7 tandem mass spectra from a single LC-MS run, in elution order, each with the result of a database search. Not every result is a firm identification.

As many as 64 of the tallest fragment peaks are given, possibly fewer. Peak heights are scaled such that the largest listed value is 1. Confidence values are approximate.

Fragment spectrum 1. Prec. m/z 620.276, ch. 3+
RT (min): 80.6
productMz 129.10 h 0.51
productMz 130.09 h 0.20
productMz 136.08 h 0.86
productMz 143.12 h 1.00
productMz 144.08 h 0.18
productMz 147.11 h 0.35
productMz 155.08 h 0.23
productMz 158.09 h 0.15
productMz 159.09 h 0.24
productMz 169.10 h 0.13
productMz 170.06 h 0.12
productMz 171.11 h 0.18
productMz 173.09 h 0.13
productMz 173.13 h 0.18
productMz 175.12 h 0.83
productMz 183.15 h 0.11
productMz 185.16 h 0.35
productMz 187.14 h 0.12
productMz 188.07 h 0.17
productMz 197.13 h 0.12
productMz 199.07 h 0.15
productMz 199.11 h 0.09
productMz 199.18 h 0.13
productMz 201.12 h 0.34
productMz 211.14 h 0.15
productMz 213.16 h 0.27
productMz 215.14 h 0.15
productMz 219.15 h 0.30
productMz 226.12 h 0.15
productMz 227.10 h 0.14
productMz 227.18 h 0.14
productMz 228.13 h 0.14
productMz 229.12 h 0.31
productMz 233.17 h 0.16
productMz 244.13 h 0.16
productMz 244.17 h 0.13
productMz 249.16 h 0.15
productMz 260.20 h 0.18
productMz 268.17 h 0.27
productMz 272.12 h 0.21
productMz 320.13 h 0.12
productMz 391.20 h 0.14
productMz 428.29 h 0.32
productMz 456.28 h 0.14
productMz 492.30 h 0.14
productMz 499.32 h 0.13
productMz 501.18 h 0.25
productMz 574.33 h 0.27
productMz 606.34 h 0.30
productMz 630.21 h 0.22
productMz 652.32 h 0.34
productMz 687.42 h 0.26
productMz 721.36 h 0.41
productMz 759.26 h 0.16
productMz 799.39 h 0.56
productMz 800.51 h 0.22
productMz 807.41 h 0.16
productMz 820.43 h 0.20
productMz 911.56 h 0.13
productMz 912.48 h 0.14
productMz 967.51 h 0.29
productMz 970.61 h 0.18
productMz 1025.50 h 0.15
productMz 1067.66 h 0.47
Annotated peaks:
m/z 175.12: y1
m/z 492.30: y4
m/z 652.32: y5
m/z 799.39: y6
m/z 912.48: y7
m/z 501.18: b5
m/z 630.21: b6
m/z 759.26: b7
m/z 158.09: y1-NH3
Assignment: M(+15.99)E(-18.01)GNAEESTLFC(+57.02)FAVR
Est. probability: 0.60
Competing matches: M(+15.99)EGNAE(-18.01)ESTLFC(+57.02)FAVR [0.15]; M(+15.99)EGNAEE(-18.01)STLFC(+57.02)FAVR [0.05]; none of these [0.20]
Same sequence; the site is what is uncertain.
Precursor neutral mass: 1857.806 Da

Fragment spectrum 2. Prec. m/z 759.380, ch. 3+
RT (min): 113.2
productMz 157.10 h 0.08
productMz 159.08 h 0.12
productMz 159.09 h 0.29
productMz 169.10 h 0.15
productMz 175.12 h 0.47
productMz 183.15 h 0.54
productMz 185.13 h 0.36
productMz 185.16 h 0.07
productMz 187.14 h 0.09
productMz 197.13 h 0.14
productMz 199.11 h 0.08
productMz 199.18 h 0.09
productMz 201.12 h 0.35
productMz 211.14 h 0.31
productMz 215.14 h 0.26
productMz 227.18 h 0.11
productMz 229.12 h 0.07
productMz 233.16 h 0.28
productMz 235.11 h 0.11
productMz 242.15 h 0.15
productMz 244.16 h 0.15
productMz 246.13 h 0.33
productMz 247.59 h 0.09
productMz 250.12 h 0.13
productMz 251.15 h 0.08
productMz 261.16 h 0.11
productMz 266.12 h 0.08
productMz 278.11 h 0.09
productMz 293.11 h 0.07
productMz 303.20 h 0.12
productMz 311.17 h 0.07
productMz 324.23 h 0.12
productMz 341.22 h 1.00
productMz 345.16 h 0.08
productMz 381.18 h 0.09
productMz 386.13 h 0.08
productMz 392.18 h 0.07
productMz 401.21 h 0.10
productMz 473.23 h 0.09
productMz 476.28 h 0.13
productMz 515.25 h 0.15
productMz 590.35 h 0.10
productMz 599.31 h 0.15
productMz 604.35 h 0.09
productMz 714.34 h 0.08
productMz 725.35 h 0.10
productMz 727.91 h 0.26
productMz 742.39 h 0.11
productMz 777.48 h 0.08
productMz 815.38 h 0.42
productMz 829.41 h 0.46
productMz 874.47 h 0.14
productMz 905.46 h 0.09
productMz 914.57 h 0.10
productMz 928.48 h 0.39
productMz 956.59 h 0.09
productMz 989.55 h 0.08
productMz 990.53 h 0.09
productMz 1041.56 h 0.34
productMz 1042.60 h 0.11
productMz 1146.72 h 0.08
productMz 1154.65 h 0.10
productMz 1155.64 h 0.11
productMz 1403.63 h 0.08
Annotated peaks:
m/z 175.12: y1
m/z 185.13: b2
m/z 242.15: b3
m/z 341.22: b4
m/z 725.35: b9-H2O
Assignment: ALGVGGAGC(+57.02)GVQGLASLARNC(+57.02)MR picked at isotope +1
Est. probability: 0.60
Competing matches: none of these [0.40]
Precursor neutral mass: 2275.118 Da (M+1 peak)

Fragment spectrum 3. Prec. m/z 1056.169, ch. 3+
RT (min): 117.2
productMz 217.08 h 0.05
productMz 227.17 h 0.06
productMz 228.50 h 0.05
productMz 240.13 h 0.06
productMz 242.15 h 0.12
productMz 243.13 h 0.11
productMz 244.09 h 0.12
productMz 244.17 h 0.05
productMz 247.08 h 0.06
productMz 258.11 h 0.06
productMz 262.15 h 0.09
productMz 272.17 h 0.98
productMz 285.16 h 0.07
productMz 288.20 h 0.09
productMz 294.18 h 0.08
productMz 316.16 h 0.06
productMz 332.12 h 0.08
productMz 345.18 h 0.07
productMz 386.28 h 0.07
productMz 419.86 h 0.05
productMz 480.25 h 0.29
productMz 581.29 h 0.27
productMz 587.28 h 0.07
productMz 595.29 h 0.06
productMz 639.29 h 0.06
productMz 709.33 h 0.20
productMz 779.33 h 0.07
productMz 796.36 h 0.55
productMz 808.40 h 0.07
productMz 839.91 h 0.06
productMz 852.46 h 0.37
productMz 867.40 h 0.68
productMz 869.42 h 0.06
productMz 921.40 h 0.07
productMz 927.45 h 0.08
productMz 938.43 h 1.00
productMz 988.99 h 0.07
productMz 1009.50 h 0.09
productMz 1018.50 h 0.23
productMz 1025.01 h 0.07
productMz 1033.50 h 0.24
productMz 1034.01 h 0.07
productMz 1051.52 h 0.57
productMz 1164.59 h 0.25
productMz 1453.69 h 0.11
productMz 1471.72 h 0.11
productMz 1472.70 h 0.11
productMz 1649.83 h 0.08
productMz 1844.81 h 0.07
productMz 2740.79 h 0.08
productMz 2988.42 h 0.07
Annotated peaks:
m/z 262.15: y2
m/z 480.25: y4
m/z 595.29: y5
m/z 709.33: y6
m/z 796.36: y7
m/z 867.40: y8
m/z 938.43: y9
m/z 1051.52: y10
m/z 1164.59: y11
m/z 1471.72: y14
m/z 345.18: b4
m/z 1033.50: b12
m/z 316.16: y3-NH3
m/z 779.33: y7-NH3
m/z 921.40: y9-NH3
m/z 1453.69: y14-H2O
m/z 240.13: b3-H2O
m/z 227.17: int LL
m/z 242.15: int AGI
m/z 243.13: int IE
m/z 244.09: int N(+0.98)AG
Assignment: GSLSGSN(+0.98)AGITSIEFDSAGSYLLAASNDFASR
Est. probability: 0.45
Competing matches: GSLSGSNAGITSIEFDSAGSYLLAASNDFASR picked at isotope +1 [0.45]
Either deamidation, or the instrument picked a heavier isotope.
Organism: Homo sapiens; Precursor neutral mass: 3165.485 Da

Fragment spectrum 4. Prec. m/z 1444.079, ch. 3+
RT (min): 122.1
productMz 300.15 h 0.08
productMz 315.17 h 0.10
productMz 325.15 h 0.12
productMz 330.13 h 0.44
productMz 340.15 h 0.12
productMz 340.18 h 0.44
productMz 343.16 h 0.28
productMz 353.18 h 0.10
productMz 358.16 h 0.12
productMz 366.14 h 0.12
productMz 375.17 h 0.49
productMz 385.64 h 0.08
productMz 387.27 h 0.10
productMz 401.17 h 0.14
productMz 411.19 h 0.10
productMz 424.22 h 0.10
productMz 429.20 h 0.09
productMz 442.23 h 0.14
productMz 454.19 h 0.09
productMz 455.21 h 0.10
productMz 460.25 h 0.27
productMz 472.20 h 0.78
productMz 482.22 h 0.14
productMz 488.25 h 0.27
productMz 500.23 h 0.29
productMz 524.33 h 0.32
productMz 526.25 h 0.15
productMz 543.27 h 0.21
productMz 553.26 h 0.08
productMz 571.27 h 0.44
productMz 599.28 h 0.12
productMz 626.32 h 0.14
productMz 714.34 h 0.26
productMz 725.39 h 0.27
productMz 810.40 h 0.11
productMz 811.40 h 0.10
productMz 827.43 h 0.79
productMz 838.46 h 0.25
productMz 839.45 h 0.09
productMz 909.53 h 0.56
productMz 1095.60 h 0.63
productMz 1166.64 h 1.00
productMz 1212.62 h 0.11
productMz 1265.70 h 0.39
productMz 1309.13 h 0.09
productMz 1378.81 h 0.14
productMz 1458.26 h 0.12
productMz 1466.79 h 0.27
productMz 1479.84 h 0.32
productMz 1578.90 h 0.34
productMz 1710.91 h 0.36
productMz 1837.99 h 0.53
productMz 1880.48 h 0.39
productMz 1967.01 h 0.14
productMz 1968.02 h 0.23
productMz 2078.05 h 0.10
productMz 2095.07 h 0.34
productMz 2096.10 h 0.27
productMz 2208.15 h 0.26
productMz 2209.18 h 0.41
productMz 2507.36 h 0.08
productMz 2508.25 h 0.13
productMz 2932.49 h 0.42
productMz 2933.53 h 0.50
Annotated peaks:
m/z 387.27: y3
m/z 524.33: y4
m/z 909.53: y8
m/z 1095.60: y9
m/z 1166.64: y10
m/z 1265.70: y11
m/z 1378.81: y12
m/z 1479.84: y13
m/z 1578.90: y14
m/z 1837.99: y17
m/z 1967.01: y18
m/z 2095.07: y19
m/z 2208.15: y20
m/z 2507.36: y23
m/z 1466.79: y27^2+
m/z 1710.91: y31^2+
m/z 1880.48: y34^2+
m/z 343.16: b4
m/z 472.20: b5
m/z 571.27: b6
m/z 838.46: y15-H2O^2+
m/z 2078.05: y19-NH3
m/z 1458.26: y27-NH3^2+
m/z 325.15: b4-H2O
m/z 454.19: b5-H2O
m/z 553.26: b6-H2O
m/z 315.17: a4
m/z 543.27: a6
m/z 300.15: int AEV
m/z 330.13: int AEE
m/z 340.15: int EEV-H2O
m/z 340.18: int PIE
m/z 358.16: int EEV
m/z 401.17: int AAEE
m/z 455.21: int EEVP
m/z 626.32: int PLSQAE
m/z 1968.02: y18 iso1
Assignment: AAAEEVPIEPYN(+0.98)IPLSQAEVIQEGSDVTLVAWGTQVHVIR
Est. probability: 0.65
Competing matches: AAAEEVPIEPYNIPLSQ(+0.98)AEVIQEGSDVTLVAWGTQVHVIR [0.10]; AAAEEVPIEPYNIPLSQAEVIQ(+0.98)EGSDVTLVAWGTQVHVIR [0.10]; none of these [0.15]
Same sequence; the site is what is uncertain.
Organism: Homo sapiens; Precursor neutral mass: 4329.215 Da

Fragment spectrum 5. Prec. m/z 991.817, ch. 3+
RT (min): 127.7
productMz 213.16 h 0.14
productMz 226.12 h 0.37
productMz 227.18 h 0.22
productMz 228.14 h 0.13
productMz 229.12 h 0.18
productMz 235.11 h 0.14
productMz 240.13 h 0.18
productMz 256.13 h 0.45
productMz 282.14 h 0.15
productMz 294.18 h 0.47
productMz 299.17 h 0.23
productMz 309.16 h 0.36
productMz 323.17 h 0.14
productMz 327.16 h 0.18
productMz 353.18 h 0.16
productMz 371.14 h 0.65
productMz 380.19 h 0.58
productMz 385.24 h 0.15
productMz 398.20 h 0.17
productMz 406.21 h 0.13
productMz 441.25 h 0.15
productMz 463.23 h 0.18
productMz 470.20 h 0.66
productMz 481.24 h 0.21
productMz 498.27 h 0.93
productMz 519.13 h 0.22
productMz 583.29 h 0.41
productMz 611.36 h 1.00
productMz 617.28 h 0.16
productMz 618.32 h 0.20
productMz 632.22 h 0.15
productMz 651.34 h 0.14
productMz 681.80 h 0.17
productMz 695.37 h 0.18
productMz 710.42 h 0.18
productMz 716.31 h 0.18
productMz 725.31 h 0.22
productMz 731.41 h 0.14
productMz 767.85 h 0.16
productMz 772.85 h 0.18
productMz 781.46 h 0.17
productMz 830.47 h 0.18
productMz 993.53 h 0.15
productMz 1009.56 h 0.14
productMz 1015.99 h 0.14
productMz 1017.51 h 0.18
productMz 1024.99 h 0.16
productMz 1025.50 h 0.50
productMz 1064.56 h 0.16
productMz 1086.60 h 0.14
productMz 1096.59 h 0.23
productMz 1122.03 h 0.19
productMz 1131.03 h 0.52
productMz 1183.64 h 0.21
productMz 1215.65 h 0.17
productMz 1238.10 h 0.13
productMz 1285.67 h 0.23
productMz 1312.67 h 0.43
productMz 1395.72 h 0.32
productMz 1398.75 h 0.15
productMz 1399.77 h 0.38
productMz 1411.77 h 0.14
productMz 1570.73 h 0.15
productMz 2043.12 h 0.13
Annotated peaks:
m/z 294.18: y2
m/z 441.25: y3
m/z 498.27: y4
m/z 611.36: y5
m/z 710.42: y6
m/z 781.46: y7
m/z 1009.56: y9
m/z 1096.59: y10
m/z 1183.64: y11
m/z 1312.67: y12
m/z 1411.77: y13
m/z 1024.99: y20^2+
m/z 1131.03: y22^2+
m/z 1238.10: y24^2+
m/z 256.13: b3
m/z 327.16: b4
m/z 398.20: b5
m/z 1015.99: y20-H2O^2+
m/z 1122.03: y22-H2O^2+
m/z 309.16: b4-H2O
m/z 380.19: b5-H2O
m/z 481.24: b6-H2O
m/z 695.37: b8-H2O
m/z 228.14: a3
m/z 299.17: a4
m/z 213.16: int LV
m/z 226.12: int GPA
m/z 229.12: int VE
m/z 240.13: int PAA
Assignment: TGPAATTLPDGAAAESLVESSEVAVIGFFK and a calcium ion in place of two protons (+37.947 Da), position not fixed by the fragments
Est. probability: 0.90
Competing matches: none
Organism: Homo sapiens; Precursor neutral mass: 2972.429 Da

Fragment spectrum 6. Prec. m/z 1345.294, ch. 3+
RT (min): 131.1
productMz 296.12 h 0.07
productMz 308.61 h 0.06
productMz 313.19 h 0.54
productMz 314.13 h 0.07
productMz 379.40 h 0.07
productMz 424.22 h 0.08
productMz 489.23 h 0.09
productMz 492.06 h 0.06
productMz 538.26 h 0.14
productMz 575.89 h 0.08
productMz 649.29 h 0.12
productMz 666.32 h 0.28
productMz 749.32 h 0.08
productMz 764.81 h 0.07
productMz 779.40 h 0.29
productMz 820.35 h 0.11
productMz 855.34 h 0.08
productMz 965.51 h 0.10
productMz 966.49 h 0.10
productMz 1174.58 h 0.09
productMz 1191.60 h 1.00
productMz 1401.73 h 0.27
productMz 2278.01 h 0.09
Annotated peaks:
m/z 424.22: y3
m/z 538.26: y4
m/z 666.32: y5
m/z 779.40: y6
m/z 965.51: y8
m/z 1191.60: y10
m/z 1401.73: y12
m/z 313.19: b3
m/z 1174.58: b10
m/z 649.29: y5-NH3
m/z 296.12: int PES-H2O
m/z 314.13: int PES
m/z 749.32: int PLYDME
Assignment: QLAIPLYDMEATFAEYEEWSEDPIPESVIQNYNK picked at isotope +1
Est. probability: 0.90
Competing matches: none
Backbone bonds with an ion: 9 of 33; Organism: Homo sapiens; Precursor neutral mass: 4032.860 Da (M+1 peak); Residues whose order the peaks leave open: Q1-A3, I4-E10, A11-D22, P23-I24, P25-E26, S27-V28, Y32-K34

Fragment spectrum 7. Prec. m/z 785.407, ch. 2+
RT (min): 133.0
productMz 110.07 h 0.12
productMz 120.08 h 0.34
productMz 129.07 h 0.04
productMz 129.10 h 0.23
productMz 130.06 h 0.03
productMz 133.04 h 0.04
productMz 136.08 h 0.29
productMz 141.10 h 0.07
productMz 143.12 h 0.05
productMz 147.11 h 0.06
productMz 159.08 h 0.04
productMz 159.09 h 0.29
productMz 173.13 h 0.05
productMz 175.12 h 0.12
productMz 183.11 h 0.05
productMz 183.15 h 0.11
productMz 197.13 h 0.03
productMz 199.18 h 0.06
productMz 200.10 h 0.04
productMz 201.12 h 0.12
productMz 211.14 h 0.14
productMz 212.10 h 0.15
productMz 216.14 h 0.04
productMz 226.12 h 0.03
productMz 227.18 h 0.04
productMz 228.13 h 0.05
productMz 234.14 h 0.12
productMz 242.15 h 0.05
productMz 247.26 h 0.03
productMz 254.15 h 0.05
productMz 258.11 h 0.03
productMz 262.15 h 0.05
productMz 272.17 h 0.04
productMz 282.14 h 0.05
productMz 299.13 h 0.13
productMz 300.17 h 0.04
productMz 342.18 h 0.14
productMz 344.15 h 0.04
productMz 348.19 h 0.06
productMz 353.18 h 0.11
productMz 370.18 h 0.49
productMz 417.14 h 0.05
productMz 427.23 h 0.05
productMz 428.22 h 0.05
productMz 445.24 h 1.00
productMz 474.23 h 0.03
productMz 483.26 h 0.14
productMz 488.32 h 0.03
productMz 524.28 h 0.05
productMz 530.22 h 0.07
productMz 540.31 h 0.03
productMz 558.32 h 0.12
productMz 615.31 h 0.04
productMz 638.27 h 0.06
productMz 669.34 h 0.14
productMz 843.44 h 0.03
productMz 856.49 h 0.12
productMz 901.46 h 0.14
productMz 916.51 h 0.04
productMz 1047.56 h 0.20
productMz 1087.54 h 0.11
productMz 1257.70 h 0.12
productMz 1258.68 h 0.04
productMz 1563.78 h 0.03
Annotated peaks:
m/z 147.11: y1
m/z 234.14: y2
m/z 348.19: y3
m/z 445.24: y4
m/z 558.32: y5
m/z 901.46: y8
m/z 1087.54: y9
m/z 370.18: b3
m/z 483.26: b4
m/z 669.34: b5
m/z 129.10: y1-H2O
m/z 216.14: y2-H2O
m/z 427.23: y4-H2O
m/z 428.22: y4-NH3
m/z 540.31: y5-H2O
m/z 342.18: a3
m/z 183.15: int LP-CO
m/z 199.18: int LI-CO
m/z 211.14: int LP
m/z 212.10: int PN
m/z 227.18: int LI
m/z 272.17: int LW-CO
m/z 299.13: int PNS
m/z 300.17: int LW
m/z 344.15: int DDI
m/z 417.14: int WDD
m/z 530.22: int LWDD
m/z 159.09: imm W
Assignment: C(+39.99)LILWDDILPNSK
Est. probability: 0.70
Competing matches: none of these [0.30]
Precursor neutral mass: 1568.799 Da

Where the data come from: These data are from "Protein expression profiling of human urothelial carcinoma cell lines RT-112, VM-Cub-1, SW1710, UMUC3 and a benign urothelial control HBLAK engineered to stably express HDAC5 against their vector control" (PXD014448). The material is from Homo sapiens. The study examines how stable lentiviral overexpression of HDAC5 changes the proteome of four urothelial carcinoma cell lines (RT112, VM-Cub-1, SW1710, UM-UC-3), each compared with its vector-only control. A benign immortalized urothelial cell line (HBLAK) with vector only was included as a non-cancerous reference. Conditions of this sample: strain: SW1710; material: cultured cells; genotype: empty vector control; health: urothelial carcinoma; medium: DMEM GlutaMAX with 10% fetal calf serum. Protease for the digest: trypsin. The peptide ions were fragmented by HCD; the mass spectrometer was Q Exactive.